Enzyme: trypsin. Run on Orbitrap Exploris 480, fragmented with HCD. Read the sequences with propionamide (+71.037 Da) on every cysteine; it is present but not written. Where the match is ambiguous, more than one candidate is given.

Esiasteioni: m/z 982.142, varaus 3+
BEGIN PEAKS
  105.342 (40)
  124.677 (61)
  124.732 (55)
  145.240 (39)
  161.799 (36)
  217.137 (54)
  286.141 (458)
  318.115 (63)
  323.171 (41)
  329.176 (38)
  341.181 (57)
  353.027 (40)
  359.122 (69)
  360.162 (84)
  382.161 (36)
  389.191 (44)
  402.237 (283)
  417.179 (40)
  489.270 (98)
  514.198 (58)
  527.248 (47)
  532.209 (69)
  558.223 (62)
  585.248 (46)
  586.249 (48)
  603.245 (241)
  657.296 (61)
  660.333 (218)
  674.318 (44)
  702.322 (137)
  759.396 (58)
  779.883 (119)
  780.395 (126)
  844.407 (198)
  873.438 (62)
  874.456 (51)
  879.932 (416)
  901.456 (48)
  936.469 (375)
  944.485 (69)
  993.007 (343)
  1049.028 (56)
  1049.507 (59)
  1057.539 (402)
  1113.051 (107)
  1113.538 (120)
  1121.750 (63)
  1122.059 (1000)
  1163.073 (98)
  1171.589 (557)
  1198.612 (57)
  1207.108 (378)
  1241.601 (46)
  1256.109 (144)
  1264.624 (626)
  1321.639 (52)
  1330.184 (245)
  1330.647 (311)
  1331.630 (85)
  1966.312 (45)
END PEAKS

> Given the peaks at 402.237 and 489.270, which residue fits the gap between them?
The match is serine (S): gap 87.033, residue mass 87.032.

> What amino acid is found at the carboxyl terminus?
K (lysine).

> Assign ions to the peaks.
[(402.24, "y4"), (489.27, "y5 +S"), (660.33, "y7 +GN"), (759.40, "y8 +V"), (873.44, "y9 +N"), (944.49, "y10 +A"), (779.88, "y15++"), (844.41, "y16++ +E"), (879.93, "y17++ +A"), (936.47, "y18++ +L"), (993.01, "y19++ +I"), (1057.54, "y20++ +E"), (1122.06, "y21++ +E"), (1171.59, "y22++ +V"), (1207.11, "y23++ +A"), (1264.62, "y24++ +D"), (286.14, "b3 +GDL"), (417.18, "b4 +M"), (532.21, "b5 +D"), (603.25, "b6 +A"), (702.32, "b7 +V"), (1049.03, "y20-NH3++"), (1113.05, "y21-H2O++"), (1113.54, "y21-NH3++"), (1163.07, "y22-NH3++"), (1198.61, "y23-NH3++"), (1256.11, "y24-NH3++"), (1321.64, "y25-NH3++"), (514.20, "b5-H2O"), (585.25, "b6-H2O"), (389.19, "a4"), (674.32, "a7"), (318.12, "int(MDA)"), (360.16, "int(DLM)")]

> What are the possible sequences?
GDLMDAVEEILAETNRENANVGNSPSAK
Match confidence: 99%
Next best: n/a

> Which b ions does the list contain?
b3, b4, b5, b6 and b7.

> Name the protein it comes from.
Ribonucleoside-triphosphate reductase class III catalytic subunit (SAMN02745219_00654, A0A1M6CET6, Desulfofundulus thermosubterraneus), residues 99 to 126.